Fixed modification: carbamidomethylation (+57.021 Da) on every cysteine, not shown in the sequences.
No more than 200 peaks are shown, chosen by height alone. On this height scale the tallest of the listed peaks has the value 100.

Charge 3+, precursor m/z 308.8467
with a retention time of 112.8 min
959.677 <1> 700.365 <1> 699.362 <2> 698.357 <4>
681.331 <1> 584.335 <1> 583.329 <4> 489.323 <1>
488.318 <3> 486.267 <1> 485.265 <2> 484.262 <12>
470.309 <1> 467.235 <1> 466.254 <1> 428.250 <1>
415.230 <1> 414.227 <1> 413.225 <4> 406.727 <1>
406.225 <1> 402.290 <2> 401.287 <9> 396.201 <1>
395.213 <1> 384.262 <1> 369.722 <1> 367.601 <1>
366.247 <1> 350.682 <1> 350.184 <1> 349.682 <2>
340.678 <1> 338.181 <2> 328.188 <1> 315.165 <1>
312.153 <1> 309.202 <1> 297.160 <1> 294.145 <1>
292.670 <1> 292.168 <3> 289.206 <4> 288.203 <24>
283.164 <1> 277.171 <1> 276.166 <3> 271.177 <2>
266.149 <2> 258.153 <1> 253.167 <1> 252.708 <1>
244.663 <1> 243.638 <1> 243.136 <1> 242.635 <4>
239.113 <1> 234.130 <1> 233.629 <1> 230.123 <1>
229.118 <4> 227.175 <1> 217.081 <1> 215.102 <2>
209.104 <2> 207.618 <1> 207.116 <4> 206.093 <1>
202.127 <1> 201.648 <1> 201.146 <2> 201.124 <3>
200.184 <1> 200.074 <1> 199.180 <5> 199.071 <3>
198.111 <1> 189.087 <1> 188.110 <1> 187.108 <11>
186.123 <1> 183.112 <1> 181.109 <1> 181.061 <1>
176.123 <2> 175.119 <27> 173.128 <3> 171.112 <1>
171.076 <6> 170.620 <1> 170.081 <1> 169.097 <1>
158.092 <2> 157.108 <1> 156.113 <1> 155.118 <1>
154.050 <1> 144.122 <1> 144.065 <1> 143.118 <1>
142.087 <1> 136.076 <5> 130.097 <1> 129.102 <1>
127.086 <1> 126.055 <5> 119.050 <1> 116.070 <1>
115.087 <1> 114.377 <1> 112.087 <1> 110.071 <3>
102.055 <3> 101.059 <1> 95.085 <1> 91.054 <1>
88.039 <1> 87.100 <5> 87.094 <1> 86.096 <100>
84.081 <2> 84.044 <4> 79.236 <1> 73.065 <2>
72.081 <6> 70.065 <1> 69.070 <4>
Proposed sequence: IIDVAHTR
Confidence: 99%
Mods: none
Precursor error: -0.6 ppm
Explained intensity: 69%
Source protein: Serine/threonine-protein kinase CtkA (ctkA, Q9ZKJ5)
Location: 282-289
Organism: Helicobacter pylori
Stretches of unproven order: none
Labelled peaks:
- 72.081: Imm-V
- 86.096: Imm-L/I
- 87.100: Imm-L/I isotope
- 88.039: Imm-D
- 110.071: Imm-H
- 112.087: Imm-R-NH3
- 143.118: int VA-CO
- 144.122: int VA-CO isotope
- 157.108: y1-H2O
- 158.092: y1-NH3
- 171.112: int VA
- 175.119: y1
- 176.123: y1 isotope
- 181.109: int AH-CO
- 187.108: int DV-CO
- 188.110: int DV-CO isotope
- 198.111: y3-H2O++
- 199.180: a2
- 200.184: a2 isotope
- 201.124: int ID-CO
- 202.127: int ID-CO isotope
- 207.116: y3++
- 207.618: y3++ isotope
- 209.104: int AH
- 215.102: int DV
- 227.175: b2
- 229.118: int ID
- 230.123: int ID isotope
- 233.629: y4-H2O++
- 234.130: y4-H2O++ isotope
- 239.113: int HT
- 242.635: y4++
- 243.136: y4++ isotope
- 243.638: y4++ 2nd isotope
- 258.153: y2-H2O
- 276.166: y2
- 277.171: y2 isotope
- 283.164: y5-H2O++
- 292.168: y5++
- 292.670: y5++ isotope
- 328.188: int IDV
- 340.678: y6-H2O++
- 349.682: y6++
- 350.184: y6++ isotope
- 395.213: y3-H2O
- 396.201: y3-NH3
- 406.225: y7++
- 406.727: y7++ isotope
- 413.225: y3
- 414.227: y3 isotope
- 415.230: y3 2nd isotope
- 466.254: y4-H2O
- 467.235: y4-NH3
- 484.262: y4
- 485.265: y4 isotope
- 486.267: y4 2nd isotope
- 583.329: y5
- 584.335: y5 isotope
- 681.331: y6-NH3
- 698.357: y6
- 699.362: y6 isotope
- 700.365: y6 2nd isotope

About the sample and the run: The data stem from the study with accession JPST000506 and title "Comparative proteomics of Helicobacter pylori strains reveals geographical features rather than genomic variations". The sample: organism: Helicobacter pylori. Digestion was done with trypsin.